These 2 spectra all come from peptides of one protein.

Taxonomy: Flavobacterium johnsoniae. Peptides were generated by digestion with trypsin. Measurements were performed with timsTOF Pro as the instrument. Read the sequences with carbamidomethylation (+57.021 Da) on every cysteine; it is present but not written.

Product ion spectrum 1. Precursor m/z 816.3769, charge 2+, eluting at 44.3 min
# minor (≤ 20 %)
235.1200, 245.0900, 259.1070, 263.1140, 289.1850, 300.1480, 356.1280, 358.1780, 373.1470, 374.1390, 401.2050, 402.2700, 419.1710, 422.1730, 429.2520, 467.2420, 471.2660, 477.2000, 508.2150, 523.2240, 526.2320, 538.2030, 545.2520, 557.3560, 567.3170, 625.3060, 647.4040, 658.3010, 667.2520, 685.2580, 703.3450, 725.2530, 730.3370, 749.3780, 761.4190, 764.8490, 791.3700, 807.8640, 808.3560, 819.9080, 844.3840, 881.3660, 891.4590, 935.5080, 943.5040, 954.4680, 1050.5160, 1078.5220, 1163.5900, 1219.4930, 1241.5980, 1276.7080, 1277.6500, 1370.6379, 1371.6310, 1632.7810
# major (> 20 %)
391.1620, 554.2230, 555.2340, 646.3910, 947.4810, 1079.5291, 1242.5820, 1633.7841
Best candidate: NFEYMGEDPFLAAK - high
Labelled peaks:
- 289.1850: y3
- 402.2700: y4
- 646.3910: y6
- 761.4190: y7
- 947.4810: y9
- 1078.5220: y10
- 1241.5980: y11
- 1370.6379: y12
- 391.1620: b3
- 554.2230: b4
- 685.2580: b5
- 245.0900: b2-NH3
- 373.1470: b3-H2O
- 374.1390: b3-NH3
- 667.2520: b5-H2O
- 725.2530: b6-NH3
- 526.2320: a4
- 807.8640: precursor-NH3(2+)
- 429.2520: internal PFLA
- 1371.6310: y12 13C

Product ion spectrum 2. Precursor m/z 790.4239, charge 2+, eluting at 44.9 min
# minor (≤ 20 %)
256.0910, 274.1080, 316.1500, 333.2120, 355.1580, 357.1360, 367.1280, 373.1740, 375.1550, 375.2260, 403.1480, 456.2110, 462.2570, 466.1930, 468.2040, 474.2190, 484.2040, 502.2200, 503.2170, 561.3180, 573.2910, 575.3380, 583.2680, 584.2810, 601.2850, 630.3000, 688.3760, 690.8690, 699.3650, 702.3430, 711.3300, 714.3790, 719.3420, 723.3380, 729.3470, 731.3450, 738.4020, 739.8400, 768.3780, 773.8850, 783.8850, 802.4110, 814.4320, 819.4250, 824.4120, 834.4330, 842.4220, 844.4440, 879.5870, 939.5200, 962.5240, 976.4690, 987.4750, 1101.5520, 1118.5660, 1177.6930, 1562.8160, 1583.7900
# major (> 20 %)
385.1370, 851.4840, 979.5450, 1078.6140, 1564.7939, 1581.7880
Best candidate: EGSEVVQLYISDLK - fairly high
Labelled peaks:
- 375.2260: y3
- 462.2570: y4
- 575.3380: y5
- 738.4020: y6
- 851.4840: y7
- 979.5450: y8
- 1078.6140: y9
- 1177.6930: y10
- 274.1080: b3
- 403.1480: b4
- 502.2200: b5
- 601.2850: b6
- 729.3470: b7
- 842.4220: b8
- 1118.5660: b10
- 962.5240: y8-NH3
- 688.3760: y12-H2O(2+)
- 256.0910: b3-H2O
- 385.1370: b4-H2O
- 484.2040: b5-H2O
- 583.2680: b6-H2O
- 711.3300: b7-H2O
- 824.4120: b8-H2O
- 987.4750: b9-H2O
- 1101.5520: b10-NH3
- 375.1550: a4
- 474.2190: a5
- 573.2910: a6
- 814.4320: a8
- 316.1500: internal SEV
- 373.1740: internal GSEV

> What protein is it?
Beta-glucosidase (SAMN05444388_104196, A0A1M5MJ83).

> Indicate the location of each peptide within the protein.
NFEYMGEDPFLAAK (155-168), EGSEVVQLYISDLK (653-666).

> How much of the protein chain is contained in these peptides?
Coverage = 28/738 residues = 4%.